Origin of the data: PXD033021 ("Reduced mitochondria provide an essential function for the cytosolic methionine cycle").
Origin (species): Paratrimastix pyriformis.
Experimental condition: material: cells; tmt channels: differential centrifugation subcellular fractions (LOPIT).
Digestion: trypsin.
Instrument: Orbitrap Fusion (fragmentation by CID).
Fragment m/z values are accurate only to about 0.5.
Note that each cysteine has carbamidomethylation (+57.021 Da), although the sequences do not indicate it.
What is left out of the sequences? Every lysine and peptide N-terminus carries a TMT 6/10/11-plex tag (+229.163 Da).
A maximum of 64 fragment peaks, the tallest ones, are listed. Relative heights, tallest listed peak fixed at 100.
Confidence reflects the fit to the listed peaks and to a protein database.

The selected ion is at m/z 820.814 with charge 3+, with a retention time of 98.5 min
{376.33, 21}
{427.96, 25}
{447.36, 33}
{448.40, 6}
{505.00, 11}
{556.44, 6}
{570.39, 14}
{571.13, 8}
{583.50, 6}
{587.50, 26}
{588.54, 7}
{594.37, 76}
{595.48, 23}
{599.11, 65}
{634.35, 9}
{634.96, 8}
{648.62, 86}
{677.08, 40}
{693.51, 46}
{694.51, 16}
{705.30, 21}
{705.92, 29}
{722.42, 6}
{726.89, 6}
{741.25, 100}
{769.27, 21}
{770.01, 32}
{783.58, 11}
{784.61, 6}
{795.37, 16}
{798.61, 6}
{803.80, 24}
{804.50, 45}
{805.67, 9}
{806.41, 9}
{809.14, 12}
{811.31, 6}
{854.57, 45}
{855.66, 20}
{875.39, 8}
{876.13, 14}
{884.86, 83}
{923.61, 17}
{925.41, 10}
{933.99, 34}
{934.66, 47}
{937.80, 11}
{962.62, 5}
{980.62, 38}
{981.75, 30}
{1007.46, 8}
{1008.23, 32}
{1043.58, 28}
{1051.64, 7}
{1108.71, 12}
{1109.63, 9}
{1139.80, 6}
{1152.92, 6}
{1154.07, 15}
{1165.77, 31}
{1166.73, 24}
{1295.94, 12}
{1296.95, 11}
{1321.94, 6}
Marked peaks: 376.33 = y1+ +K; 447.36 = y2+ +A; 594.37 = y3+ +F; 693.51 = y4+ +V; 923.61 = y6+ +TE; 980.62 = y7+ +G; 1051.64 = y8+ +A; 1108.71 = y9+ +G; 1165.77 = y10+ +G; 583.50 = y10++; 1321.94 = y12+ +GV; 726.89 = y13++ +M; 803.80 = y15++ +PG; 937.80 = y18++ +PVA; 587.50 = b1+ +K; 783.58 = b3+ +PV; 854.57 = b4+ +A; 427.96 = b4++; 505.00 = b6++ +PG; 1139.80 = b7+ +M; 570.39 = b7++; 599.11 = b8++ +G; 1295.94 = b9+ +V; 648.62 = b9++; 677.08 = b10++ +G; 705.92 = b11++ +G; 741.25 = b12++ +A; 884.86 = b15++ +GTE; 933.99 = b16++ +V; 1043.58 = b18++ +FA; 962.62 = y7-H2O+; 448.40 = y2+ iso1; 588.54 = b1+ iso1; 595.48 = y3+ iso1; 694.51 = y4+ iso1; 784.61 = b3+ iso1; 855.66 = b4+ iso1; 981.75 = y7+ iso1; 1109.63 = y9+ iso1; 1166.73 = y10+ iso1; 1296.95 = b9+ iso1
Peptide: KPVAPGMGVGGAGTEVFAK (99%)
PTMs: only the fixed ones; Calculated monoisotopic mass: 2459.4179 Da; Cleavages seen: 15 of 18; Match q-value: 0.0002; Protein: protein-tyrosine-phosphatase (PAPYR_2310, A0ABQ8UQ43); Protein's organism: Paratrimastix pyriformis; Neutral mass: 2459.420 Da